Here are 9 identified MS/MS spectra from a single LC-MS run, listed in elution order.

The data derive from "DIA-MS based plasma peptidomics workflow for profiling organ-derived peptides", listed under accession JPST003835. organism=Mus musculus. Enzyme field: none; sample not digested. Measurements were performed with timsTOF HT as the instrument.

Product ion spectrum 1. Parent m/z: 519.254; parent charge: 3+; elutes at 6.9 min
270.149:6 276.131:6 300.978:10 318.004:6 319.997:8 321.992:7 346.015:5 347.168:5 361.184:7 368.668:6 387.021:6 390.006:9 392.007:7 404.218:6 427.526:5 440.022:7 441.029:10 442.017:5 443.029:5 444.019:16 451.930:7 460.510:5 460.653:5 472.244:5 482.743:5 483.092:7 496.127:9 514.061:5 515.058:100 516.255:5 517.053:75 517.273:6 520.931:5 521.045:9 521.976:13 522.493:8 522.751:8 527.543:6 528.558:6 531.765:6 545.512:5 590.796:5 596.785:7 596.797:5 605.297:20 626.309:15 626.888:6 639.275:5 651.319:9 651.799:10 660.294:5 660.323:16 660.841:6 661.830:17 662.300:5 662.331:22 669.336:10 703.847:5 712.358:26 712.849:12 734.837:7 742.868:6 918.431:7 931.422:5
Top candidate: AFQKYEEQRAATN
ID confidence: 0.99
Share of listed intensity explained: 24%
Backbone bonds with an ion: 8 of 12
Annotation: y_8 918.431, y_10^2 605.297, y_11^2 669.336, y_12^2 742.868, b_3 347.168, b_9^2 590.796, b_10^2 626.309, b_11^2 661.830, b_12^2 712.358, y_10-NH3^2 596.785, y_11-H2O^2 660.323, b_12-NH3^2 703.847, b_11^2 M+1 662.331

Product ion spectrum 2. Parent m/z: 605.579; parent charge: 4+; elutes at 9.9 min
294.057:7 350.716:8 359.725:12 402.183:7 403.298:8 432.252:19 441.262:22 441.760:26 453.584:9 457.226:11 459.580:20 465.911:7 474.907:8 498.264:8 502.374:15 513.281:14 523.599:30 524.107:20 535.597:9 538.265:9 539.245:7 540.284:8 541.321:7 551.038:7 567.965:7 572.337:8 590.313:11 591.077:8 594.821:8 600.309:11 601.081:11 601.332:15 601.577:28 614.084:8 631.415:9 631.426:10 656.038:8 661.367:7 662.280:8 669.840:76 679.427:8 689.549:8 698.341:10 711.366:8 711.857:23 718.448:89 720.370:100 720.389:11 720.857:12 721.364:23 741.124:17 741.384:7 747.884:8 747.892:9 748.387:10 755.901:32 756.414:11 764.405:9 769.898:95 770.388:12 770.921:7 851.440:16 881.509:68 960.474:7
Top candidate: RPTSAPSSPRATETVYSEVKKK
ID confidence: 0.90
Share of listed intensity explained: 58%
Backbone bonds with an ion: 8 of 21
Annotation: y_3 403.298, y_4 502.374, y_5 631.415, y_6 718.448, y_6^2 359.725, y_7 881.509, y_7^2 441.262, y_9^2 541.321, b_5 513.281, b_13^2 669.840, b_14^2 720.370, b_15^2 769.898, b_16^2 851.440, b_16^3 567.965, y_6-H2O^2 350.716, y_7-H2O^2 432.252, b_14-H2O^2 711.366, b_14-NH3^2 711.857, prec-H2O^4 601.081, prec-NH3^4 601.332, prec-NH3^4 M+1 601.577

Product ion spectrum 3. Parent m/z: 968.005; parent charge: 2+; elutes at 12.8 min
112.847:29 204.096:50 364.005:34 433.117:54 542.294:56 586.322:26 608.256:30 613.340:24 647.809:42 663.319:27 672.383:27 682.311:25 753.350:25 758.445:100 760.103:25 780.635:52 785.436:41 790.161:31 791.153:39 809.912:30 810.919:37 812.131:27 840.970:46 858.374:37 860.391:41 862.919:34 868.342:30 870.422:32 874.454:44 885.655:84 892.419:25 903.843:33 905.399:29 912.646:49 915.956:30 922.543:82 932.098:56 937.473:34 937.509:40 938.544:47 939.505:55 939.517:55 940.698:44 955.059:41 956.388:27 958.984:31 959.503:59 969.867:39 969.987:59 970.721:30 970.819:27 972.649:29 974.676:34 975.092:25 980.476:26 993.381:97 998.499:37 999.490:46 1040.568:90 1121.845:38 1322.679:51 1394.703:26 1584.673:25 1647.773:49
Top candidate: STKPQAQEQPPASPEALR
ID confidence: 0.90
Share of listed intensity explained: 18%
Backbone bonds with an ion: 6 of 17
Annotation: y_9 937.509, y_12 1322.679, y_15^2 809.912, b_5 542.294, b_6 613.340, b_8 870.422, b_9 998.499, b_16 1647.773, y_17-NH3^2 915.956, b_9-H2O 980.476, prec-H2O^2 958.984, prec-NH3^2 959.503

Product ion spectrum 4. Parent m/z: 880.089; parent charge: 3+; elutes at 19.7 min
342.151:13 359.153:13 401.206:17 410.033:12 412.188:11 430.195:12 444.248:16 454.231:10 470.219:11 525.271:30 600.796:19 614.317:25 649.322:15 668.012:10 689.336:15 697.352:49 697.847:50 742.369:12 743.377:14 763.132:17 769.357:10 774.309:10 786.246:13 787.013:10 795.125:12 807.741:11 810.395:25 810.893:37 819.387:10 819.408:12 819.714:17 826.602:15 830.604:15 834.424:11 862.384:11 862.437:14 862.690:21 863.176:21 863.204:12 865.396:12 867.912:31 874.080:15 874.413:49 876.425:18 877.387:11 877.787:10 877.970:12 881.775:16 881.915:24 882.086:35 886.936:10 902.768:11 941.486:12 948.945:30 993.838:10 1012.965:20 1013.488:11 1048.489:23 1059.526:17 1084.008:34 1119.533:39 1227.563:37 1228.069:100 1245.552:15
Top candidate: AISEAAAQYNPEPPPPRSHYSNIE
ID confidence: 0.90
Share of listed intensity explained: 47%
Backbone bonds with an ion: 8 of 23
Annotation: y_12^2 697.352, y_14^2 810.395, y_16^2 948.945, y_17^2 1012.965, y_18^2 1048.489, y_19^2 1084.008, y_20^2 1119.533, y_22^2 1227.563, b_4 401.206, b_7 614.317, b_8 742.369, b_12 1245.552, b_5-H2O 454.231, b_6-H2O 525.271, b_17-NH3^2 886.936, prec-H2O^3 874.080, prec-NH3^3 874.413, SEAA internal 359.153, y_14^2 M+1 810.893, y_22^2 M+1 1228.069

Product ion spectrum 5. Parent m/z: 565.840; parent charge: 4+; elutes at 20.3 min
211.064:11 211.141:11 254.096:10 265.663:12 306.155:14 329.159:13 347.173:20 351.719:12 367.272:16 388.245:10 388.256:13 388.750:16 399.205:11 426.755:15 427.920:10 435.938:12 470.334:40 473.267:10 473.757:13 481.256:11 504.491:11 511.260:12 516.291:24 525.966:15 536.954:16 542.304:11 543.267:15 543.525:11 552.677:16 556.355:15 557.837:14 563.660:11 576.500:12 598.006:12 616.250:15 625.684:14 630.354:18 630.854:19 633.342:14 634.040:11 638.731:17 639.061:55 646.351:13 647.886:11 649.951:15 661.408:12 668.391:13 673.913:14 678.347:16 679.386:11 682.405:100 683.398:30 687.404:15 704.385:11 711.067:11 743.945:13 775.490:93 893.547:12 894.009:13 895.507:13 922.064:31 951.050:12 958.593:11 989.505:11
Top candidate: SKMASATRVVQVVKPHAPLIK
ID confidence: 0.90
Share of listed intensity explained: 34%
Backbone bonds with an ion: 7 of 20
Annotation: y_4 470.334, y_7 775.490, y_7^2 388.245, y_17^2 922.064, y_18^3 638.731, y_19^3 682.405, b_3 347.173, b_10^2 516.291, b_13^2 679.386, y_6-NH3 661.408, b_3-H2O 329.159, PHA internal 306.155

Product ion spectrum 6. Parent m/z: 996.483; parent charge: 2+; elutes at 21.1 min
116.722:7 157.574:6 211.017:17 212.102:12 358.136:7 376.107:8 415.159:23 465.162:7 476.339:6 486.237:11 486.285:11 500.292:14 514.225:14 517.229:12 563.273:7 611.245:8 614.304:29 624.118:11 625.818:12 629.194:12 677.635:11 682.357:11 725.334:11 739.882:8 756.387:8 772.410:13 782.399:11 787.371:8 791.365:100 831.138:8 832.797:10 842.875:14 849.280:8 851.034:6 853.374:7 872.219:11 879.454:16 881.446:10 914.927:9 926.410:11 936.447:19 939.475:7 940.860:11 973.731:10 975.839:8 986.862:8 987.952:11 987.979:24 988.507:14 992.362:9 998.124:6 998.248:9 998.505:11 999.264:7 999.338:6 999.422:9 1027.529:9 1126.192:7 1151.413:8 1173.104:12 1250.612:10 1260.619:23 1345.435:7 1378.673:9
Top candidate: (ac)-SNNGVDIQDKPPAPPMRN
ID confidence: 0.90
Share of listed intensity explained: 24%
Backbone bonds with an ion: 8 of 17
Annotation: y_5 614.304, y_7 782.399, y_8 879.454, y_11 1250.612, y_11^2 625.818, y_12^2 682.357, y_13^2 739.882, b_3 358.136, b_4 415.159, b_5 514.225, b_13 1378.673, b_6-H2O 611.245, b_8-NH3 853.374, prec-NH3^2 987.979

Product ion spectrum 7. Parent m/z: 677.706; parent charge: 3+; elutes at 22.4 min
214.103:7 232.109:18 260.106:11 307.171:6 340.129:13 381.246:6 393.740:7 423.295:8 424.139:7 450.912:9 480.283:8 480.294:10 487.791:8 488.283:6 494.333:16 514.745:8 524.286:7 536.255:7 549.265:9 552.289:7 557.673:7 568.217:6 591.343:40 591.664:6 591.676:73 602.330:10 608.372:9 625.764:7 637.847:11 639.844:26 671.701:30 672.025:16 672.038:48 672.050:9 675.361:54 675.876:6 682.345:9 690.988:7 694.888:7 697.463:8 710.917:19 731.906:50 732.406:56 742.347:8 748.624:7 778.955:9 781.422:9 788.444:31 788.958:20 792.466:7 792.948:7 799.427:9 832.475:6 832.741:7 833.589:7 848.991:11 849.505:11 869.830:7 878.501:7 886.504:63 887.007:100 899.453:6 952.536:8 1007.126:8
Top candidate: QMPVILAGNDQQKKKYLG
ID confidence: 0.90
Share of listed intensity explained: 60%
Backbone bonds with an ion: 7 of 17
Annotation: y_4 480.283, y_5 608.372, y_11^2 639.844, y_12^2 675.361, y_13^2 731.906, y_14^2 788.444, y_16^2 886.504, b_2 260.106, y_5-NH3 591.343, y_8-NH3^2 488.283, y_10-H2O^2 602.330, b_3-NH3 340.129, b_5-NH3 552.289, a_2 232.109, prec-H2O^3 671.701, prec-NH3^3 672.025, PVIL internal 423.295, PVILA internal 494.333, prec-H2O^3 M+1 672.038, y_13^2 M+1 732.406, y_16^2 M+1 887.007

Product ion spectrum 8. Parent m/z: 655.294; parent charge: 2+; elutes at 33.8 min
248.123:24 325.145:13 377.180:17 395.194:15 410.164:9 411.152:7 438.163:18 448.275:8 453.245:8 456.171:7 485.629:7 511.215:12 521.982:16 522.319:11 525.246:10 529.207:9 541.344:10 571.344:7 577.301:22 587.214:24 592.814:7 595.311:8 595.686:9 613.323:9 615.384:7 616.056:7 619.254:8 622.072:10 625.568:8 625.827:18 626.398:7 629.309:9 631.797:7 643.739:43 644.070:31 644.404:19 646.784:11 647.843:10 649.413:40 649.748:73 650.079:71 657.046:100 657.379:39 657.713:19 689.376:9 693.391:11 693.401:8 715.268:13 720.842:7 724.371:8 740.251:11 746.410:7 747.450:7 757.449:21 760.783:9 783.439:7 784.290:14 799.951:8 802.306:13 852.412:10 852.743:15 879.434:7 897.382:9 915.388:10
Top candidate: ADGPDMQSLFTQ
ID confidence: 0.99
Share of listed intensity explained: 20%
Backbone bonds with an ion: 6 of 11
Annotation: y_2 248.123, y_3 395.194, y_5 595.311, b_5 456.171, b_6 587.214, b_7 715.268, b_8 802.306, b_9 915.388, y_3-H2O 377.180, y_5-H2O 577.301, b_5-H2O 438.163, b_8-H2O 784.290, b_9-H2O 897.382, prec-NH3^2 646.784

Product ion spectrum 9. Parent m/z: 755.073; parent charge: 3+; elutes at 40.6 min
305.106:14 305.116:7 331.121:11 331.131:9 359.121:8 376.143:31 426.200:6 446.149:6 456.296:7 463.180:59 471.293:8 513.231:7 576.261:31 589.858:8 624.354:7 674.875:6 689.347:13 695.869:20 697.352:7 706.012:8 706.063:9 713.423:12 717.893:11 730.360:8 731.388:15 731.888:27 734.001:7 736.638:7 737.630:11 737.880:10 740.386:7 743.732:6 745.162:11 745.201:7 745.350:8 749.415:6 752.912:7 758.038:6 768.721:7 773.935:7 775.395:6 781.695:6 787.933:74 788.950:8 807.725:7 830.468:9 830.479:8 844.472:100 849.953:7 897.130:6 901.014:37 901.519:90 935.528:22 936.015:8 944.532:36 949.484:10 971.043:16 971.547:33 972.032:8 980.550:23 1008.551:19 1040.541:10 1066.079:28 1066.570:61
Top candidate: ALSDGGKLYRTDLALILSAGDN
ID confidence: 0.90
Share of listed intensity explained: 53%
Backbone bonds with an ion: 9 of 21
Annotation: y_3 305.106, y_4 376.143, y_5 463.180, y_6 576.261, y_7 689.347, b_13^2 695.869, b_14^2 731.388, b_15^2 787.933, b_16^2 844.472, b_17^2 901.014, b_18^2 944.532, b_20^2 1008.551, b_21^2 1066.079, y_4-NH3 359.121, y_5-NH3 446.149, b_5-H2O 426.200, b_18-H2O^2 935.528, b_18-NH3^2 936.015, b_19-H2O^2 971.043, b_19-NH3^2 971.547